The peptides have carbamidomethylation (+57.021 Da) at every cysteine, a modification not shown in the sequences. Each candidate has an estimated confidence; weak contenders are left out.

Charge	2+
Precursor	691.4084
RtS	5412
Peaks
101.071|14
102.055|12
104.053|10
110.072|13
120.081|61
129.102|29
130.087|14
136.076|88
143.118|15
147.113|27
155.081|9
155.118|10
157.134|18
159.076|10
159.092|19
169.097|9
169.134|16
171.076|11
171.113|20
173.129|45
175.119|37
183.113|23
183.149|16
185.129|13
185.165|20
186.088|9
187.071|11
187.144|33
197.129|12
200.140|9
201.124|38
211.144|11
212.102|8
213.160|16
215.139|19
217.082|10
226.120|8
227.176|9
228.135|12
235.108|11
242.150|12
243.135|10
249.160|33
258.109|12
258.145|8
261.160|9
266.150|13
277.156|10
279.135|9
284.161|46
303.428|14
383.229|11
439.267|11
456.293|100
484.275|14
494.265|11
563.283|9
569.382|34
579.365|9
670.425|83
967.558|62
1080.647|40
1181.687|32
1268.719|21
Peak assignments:
| m/z | ion |
|---|---|
| 175.119 | y1+ |
| 456.293 | y4+ |
| 569.382 | y5+ |
| 670.425 | y6+ |
| 967.558 | y9+ |
| 1080.647 | y10+ |
| 1181.687 | y11+ |
| 1268.719 | y12+ |
| 201.124 | b2+ |
| 439.267 | y4-NH3+ |
| 183.113 | b2-H2O+ |
| 284.161 | b3-H2O+ |
| 494.265 | b5-H2O+ |
| 173.129 | a2+ |
| 157.134 | internal AL-CO |
| 169.097 | internal PA |
| 183.149 | internal LP-CO |
| 185.129 | internal AL |
| 187.144 | internal TL-CO |
| 197.129 | internal TL-H2O |
| 211.144 | internal LP |
| 215.139 | internal TL |
| 383.229 | internal TLPA |
Call: ISTLN(-17.03)SLTLPALR
Certainty: 70%
Lower-ranked matches: another sequence or form 30%

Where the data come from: Proteins were digested with trypsin. The experiment used HCD for fragmentation.